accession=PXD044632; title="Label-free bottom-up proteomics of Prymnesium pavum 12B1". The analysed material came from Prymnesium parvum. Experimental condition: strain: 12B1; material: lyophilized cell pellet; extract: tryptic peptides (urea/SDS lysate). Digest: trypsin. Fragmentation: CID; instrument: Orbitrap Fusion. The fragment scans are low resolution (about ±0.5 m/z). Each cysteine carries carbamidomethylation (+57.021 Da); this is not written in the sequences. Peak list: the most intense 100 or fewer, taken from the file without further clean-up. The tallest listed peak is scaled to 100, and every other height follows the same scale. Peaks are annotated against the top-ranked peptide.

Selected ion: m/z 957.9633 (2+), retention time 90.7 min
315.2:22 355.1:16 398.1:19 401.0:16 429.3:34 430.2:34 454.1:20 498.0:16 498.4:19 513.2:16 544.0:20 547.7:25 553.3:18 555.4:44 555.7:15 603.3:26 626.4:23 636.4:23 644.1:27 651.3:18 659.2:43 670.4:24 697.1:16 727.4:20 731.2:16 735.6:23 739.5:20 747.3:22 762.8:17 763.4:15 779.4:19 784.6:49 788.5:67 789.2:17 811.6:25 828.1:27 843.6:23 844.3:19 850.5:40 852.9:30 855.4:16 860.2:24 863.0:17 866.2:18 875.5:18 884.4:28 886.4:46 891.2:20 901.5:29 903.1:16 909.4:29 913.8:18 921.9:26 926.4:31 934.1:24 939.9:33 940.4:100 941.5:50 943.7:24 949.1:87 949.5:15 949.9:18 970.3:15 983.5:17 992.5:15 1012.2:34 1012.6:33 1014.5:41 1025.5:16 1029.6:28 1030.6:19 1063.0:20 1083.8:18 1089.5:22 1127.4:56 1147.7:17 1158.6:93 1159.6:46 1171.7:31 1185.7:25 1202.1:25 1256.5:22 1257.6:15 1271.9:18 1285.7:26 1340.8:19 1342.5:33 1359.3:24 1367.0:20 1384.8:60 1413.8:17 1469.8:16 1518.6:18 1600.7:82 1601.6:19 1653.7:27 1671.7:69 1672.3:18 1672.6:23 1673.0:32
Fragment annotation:
315.2 y3 +APK
430.2 y4 +D
659.2 y6 +QT
788.5 y7 +E
901.5 y8 +L
1029.6 y9 +Q
1158.6 y10 +E
636.4 y11^2 +L
1342.5 y12 +A
1413.8 y13 +A
644.1 b7
886.4 b9 +LE
1014.5 b10 +Q
1127.4 b11 +L
1256.5 b12 +E
1384.8 b13 +Q
1600.7 b15 +TD
1671.7 b16 +A
513.2 y5-18
884.4 y8-17
355.1 b4-18
555.4 b6-18
739.5 b8-18
949.1 precursor-18^2
1030.6 y9 13C
1159.6 y10 13C
1257.6 b12 13C
1601.6 b15 13C
Hits:
- TAEAEAALEQLEQTDAPK (prob. 99%)
Chemical formula: C80H131N21O33
Calculated monoisotopic mass: 1913.9218 Da
Bond coverage: 12 of 17
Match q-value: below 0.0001
From protein: PH domain-containing protein (AB1Y20_022152, A0AB34JIN8)
Organism: Prymnesium parvum
Precursor neutral mass: 1913.912 Da